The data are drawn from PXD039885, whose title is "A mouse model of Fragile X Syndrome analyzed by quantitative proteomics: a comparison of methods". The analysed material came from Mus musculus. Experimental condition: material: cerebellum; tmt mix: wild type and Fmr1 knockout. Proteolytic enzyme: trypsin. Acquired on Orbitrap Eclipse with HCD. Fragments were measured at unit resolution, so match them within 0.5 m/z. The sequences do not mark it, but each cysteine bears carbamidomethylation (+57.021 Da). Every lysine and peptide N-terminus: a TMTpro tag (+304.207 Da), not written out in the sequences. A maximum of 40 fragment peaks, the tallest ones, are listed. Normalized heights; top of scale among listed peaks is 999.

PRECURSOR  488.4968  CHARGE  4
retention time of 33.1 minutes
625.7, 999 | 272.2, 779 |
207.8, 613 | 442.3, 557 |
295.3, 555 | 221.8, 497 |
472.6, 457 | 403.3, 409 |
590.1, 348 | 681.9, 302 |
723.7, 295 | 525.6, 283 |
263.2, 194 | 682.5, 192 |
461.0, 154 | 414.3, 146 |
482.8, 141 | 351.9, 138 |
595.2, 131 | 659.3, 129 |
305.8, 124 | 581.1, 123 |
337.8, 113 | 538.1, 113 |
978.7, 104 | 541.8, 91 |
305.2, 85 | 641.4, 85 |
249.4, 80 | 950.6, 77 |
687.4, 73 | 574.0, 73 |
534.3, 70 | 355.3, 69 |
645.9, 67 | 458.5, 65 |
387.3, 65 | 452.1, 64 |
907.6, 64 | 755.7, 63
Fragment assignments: 625.7 y10^2+, 272.2 y2, 442.3 b1, 295.3 b2^2+, 221.8 b1^2+, 403.3 y6^2+, 590.1 y9^2+, 681.9 y11^2+, 525.6 y8^2+, 461.0 y7^2+, 414.3 a1, 351.9 b3^2+, 581.1 y9-18^2+, 641.4 y5-17, 574.0 b7^2+, 387.3 b4^2+
Shortlist: {"HM[Oxidation]LAEEDFTREPR": "high"}
Calculated mass: 1949.9590 Da
Mass error: -0.5 ppm
Bonds covered: 8 of 12
Taxon: Mus musculus
Stretches of unproven order: F8-E11, P12-R13